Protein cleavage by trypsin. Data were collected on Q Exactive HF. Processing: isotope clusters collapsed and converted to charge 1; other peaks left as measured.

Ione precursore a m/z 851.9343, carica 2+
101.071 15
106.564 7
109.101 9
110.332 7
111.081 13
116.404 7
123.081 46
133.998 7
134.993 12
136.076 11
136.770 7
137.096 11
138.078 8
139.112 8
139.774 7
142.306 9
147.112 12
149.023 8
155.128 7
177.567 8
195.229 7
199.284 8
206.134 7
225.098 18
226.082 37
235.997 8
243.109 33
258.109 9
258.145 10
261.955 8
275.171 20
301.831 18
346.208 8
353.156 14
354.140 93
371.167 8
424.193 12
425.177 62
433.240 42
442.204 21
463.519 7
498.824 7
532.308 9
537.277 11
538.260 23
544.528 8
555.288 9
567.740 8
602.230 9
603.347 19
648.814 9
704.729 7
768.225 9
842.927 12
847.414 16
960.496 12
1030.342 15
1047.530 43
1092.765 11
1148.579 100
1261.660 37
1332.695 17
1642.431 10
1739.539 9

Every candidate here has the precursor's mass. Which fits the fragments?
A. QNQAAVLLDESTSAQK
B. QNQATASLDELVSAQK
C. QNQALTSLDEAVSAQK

The answer is QNQALTSLDEAVSAQK, option C. b and y ion matches: 9 for A, 10 for B and 16 for C.

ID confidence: very strong
Annotated peaks:
ion	m/z
y1+	147.112
y2+	275.171
y3+	346.208
y4+	433.240
y5+	532.308
y6+	603.347
y8+	847.414
y9+	960.496
y10+	1047.530
y11+	1148.579
y12+	1261.660
y13+	1332.695
b2+	243.109
b3+	371.167
b4+	442.204
b5+	555.288
y2-NH3+	258.145
b2-H2O+	225.098
b2-NH3+	226.082
b3-H2O+	353.156
b3-NH3+	354.140
b4-H2O+	424.193
b4-NH3+	425.177
b5-H2O+	537.277
b5-NH3+	538.260
a1+	101.071
precursor-H2O++	842.927